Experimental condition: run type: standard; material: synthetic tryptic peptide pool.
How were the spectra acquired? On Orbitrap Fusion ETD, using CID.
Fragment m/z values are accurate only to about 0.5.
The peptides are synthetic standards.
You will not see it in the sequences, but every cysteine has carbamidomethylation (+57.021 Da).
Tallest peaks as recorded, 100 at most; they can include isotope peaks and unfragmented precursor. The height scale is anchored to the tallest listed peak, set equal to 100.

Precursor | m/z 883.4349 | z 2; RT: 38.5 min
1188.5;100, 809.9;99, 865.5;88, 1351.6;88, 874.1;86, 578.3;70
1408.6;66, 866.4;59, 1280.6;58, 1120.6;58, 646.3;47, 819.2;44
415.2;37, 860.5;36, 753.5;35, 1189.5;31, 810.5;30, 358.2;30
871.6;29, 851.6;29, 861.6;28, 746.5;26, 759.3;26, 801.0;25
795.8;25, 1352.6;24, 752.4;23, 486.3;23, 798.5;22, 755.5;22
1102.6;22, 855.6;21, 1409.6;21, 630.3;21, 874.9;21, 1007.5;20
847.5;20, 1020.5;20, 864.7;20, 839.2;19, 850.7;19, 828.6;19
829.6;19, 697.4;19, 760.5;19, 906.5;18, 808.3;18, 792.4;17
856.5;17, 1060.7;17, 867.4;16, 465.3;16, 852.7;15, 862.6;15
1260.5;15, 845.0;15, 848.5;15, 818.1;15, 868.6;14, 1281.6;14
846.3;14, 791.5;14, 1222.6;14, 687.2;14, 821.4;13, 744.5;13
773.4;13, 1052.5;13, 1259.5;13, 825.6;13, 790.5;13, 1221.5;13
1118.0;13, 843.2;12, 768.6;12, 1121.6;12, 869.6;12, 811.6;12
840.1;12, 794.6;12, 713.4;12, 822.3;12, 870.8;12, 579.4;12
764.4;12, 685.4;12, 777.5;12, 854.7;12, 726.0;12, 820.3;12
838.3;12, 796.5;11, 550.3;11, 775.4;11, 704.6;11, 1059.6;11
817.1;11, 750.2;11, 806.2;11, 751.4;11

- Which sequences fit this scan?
  - VVHELPACTLCAGPLE 99%

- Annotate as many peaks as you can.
  y3+ 358.2 | y4+ 415.2 | b4+ 465.3 | y5+ 486.3 | b5+ 578.3 | b5+ iso1 579.4 | y6+ 646.3 | b7+ 746.5 | b14++ 753.5 | y7+ 759.3 | b15++ 809.9 | y8+ 860.5 | p-H2O++ 874.1 | b8+ 906.5 | b9+ 1007.5 | y9+ 1020.5 | b10-H2O+ 1102.6 | b10+ 1120.6 | b10+ iso1 1121.6 | y11+ 1188.5 | y11+ iso1 1189.5 | b11+ 1280.6 | b11+ iso1 1281.6 | b12+ 1351.6 | b12+ iso1 1352.6 | b13+ 1408.6 | b13+ iso1 1409.6